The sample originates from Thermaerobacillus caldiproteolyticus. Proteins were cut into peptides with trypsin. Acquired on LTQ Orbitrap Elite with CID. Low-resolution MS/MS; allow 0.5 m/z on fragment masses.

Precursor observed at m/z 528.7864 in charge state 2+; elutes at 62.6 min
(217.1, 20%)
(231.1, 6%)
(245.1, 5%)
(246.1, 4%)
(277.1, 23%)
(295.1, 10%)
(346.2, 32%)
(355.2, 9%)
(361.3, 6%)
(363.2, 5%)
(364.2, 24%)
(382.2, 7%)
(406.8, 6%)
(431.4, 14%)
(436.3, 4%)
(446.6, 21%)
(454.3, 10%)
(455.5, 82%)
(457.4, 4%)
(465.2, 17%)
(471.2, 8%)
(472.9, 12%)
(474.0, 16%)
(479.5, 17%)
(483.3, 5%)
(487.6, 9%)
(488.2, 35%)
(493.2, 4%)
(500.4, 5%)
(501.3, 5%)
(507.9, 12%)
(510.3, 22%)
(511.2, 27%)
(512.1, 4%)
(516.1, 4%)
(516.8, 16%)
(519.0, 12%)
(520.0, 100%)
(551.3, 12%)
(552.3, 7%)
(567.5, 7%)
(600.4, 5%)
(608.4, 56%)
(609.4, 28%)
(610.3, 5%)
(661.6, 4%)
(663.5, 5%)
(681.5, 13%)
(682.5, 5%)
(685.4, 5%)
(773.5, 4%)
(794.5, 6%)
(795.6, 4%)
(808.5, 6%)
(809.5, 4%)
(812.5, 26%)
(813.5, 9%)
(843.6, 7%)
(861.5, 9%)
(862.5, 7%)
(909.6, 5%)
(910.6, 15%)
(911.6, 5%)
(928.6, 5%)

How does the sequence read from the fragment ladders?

The precursor, m/z 528.7864 with charge state 2+, has neutral mass 1055.558 Da.

From a start of water plus a proton (19.018), the y ions read from the C-terminal end:
y(n) 355.2: +336.2 = unidentified residues
y(n) 454.3: +99.1 = V
y(n) 567.5: +113.2 = L/I
y(n) 681.5: +114.0 = N
y(n) 812.5: +131.0 = M
y(n) 909.6: +97.1 = P
Last y ion to whole peptide (MH+): 147.0 = F

b series read N-terminus first; origin at a proton (1.007):
b2 245.1: +244.1 = tentatively D + E, or F + P, or L/I + M, or M(+15.99) + P, order unknown
b(n) 773.5: +528.4 = unidentified residues
b(n) 910.6: +137.1 = H
From the last b ion to the whole peptide (MH+, less water): 128.0 = K/Q

Joining the ladders at b 773.5 and y 355.2: 71.1 = A

The assignment is FPMNLVAHK, and calculation gives its mass as 1055.559 Da. Caveat: nothing in these steps tells L from I or K from Q.

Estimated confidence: confident
Assignments:
217.1  a2
245.1  b2
355.2  y3
454.3  y4
455.5  y8++
520.0  p-H2O++
567.5  y5
663.5  y6-H2O
681.5  y6
682.5  y6 13C
685.4  b6-NH3
773.5  b7
794.5  y7-H2O
812.5  y7
813.5  y7 13C
909.6  y8
910.6  b8
911.6  b8 13C